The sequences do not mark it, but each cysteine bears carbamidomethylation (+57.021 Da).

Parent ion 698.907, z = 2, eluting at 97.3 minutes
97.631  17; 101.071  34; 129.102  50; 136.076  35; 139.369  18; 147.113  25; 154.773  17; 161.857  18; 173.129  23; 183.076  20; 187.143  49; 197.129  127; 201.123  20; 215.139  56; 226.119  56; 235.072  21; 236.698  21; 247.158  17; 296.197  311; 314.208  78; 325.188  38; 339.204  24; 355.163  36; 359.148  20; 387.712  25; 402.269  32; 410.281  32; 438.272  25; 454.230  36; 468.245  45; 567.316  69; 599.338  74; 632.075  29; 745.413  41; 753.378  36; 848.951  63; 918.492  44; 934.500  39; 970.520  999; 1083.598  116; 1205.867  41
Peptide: ITVLPQEVDALAK (prob. 99%)
Molecular formula: C63H109N15O20
Matched intensity: 78%
Cleavages seen: 6 of 12
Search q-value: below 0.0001
Neutral mass: 1395.799 Da
Order not shown by the fragments: I1-T2, P5-Q6, E7-D9, A10-A12
Assigned peaks:
- 970.520: y9
- 296.197: b3-18
- 197.129: b2-18
- 1083.598: y10
- 314.208: b3
- 599.338: y6-17
- 215.139: b2
- 226.119: int. PQ
- 129.102: y1-18
- 187.143: a2
- 468.245: int. LPQE
- 745.413: y7
- 355.163: int. PQE
- 454.230: int. PQEV
- 101.071: imm. Q
- 402.269: y4
- 147.113: y1
- 438.272: int. VLPQ
- 339.204: int. LPQ
- 201.123: y2-17

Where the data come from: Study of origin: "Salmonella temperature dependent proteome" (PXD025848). Taxon: Salmonella enterica subsp. enterica serovar Typhimurium str. 14028S. The study examines how Salmonella Typhimurium adapts its proteome to growth outside the host, combining nutrient-rich (LB) or minimal (PCN) medium with growth temperatures from 8 °C to 37 °C. Whole-cell lysates of wild-type cultures at late-log phase were analysed by label-free quantification, with three biological replicates per condition. Each lower temperature was compared with 37 °C in the same medium. Recorded for this sample: strain: 14028s (NCTC 12023); genotype: wild type; material: whole cell lysate; treatment: growth temperature 20 °C; medium: LB medium. The peptides come from proteins digested with trypsin. The peptides were measured on Q Exactive.